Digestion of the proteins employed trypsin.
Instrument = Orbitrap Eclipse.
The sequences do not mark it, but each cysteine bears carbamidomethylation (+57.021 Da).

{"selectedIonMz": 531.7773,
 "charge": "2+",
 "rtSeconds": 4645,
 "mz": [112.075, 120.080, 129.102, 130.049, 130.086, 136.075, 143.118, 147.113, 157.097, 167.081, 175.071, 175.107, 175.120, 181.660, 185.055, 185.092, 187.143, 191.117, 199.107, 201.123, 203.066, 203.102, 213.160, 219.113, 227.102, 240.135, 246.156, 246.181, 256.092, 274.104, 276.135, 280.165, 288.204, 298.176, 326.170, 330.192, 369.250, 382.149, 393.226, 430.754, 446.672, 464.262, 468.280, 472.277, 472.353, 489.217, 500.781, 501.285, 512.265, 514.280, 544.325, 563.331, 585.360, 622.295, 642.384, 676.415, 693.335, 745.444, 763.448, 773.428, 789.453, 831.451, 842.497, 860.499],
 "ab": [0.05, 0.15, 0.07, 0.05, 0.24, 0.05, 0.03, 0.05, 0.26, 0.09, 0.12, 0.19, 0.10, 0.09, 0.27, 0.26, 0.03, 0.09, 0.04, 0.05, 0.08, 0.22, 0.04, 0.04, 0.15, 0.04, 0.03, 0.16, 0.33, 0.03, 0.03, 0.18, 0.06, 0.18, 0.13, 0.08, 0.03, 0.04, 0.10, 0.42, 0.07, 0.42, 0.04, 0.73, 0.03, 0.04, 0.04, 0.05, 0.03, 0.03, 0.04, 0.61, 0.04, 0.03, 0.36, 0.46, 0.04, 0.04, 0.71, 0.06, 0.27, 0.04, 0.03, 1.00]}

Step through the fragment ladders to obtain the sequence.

The neutral mass calculated from the precursor m/z 531.7773 and charge 2+ is 1061.540 Da.

The y ladder begins at 19.018 (water plus a proton) and is read from the C-terminus:
y1 147.113: +128.095 = K
y2 246.181: +99.068 = V
y4 472.277: +226.096 = a mass that would fit E + P
y5 585.360: +113.083 = L/I
y6 642.384: +57.024 = G
y7 789.453: +147.069 = F
y8 860.499: +71.046 = A
Delta (MH+ - last y): 202.05 = a mass that would fit D + S

b ions in order from the N-terminus, measured from a proton (1.007):
b2 203.066: +202.059 = a mass that would fit A + M, or D + S
b3 274.104: +71.038 = A

Putting the steps together: [202.059 Da]AFGL[226.096 Da]VK. This is not a full sequence. L = Leu or Ile.

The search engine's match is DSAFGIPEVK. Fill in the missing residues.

202.059 Da is DS, whose residues add up to 202.059.
226.096 Da is PE, whose residues add up to 226.095.
The peptide's calculated mass is 1061.539 Da.

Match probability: 99%
Matched peaks: 147.11 [y1]; 246.18 [y2]; 472.28 [y4]; 585.36 [y5]; 642.38 [y6]; 789.45 [y7]; 860.50 [y8]; 430.75 [y8²⁺]; 203.07 [b2]; 274.10 [b3]; 129.10 [y1-H2O]; 130.09 [y1-NH3]; 185.06 [b2-H2O]; 256.09 [b3-H2O]; 175.07 [a2]; 191.12 [internal-AF-CO]; 199.11 [internal-PE-CO]; 219.11 [internal-AF]; 227.10 [internal-PE]; 276.14 [internal-AFG]; 326.17 [internal-PEV]; 120.08 [immonium F]
Looks chimeric with: TTPSIVAFAR, 2+, precursor 531.80. Ions: 175.12 [y1]; 203.10 [b2]; 246.16 [y2]; 393.23 [y3]; 464.26 [y4]; 563.33 [y5]; 676.42 [y6]; 763.45 [y7]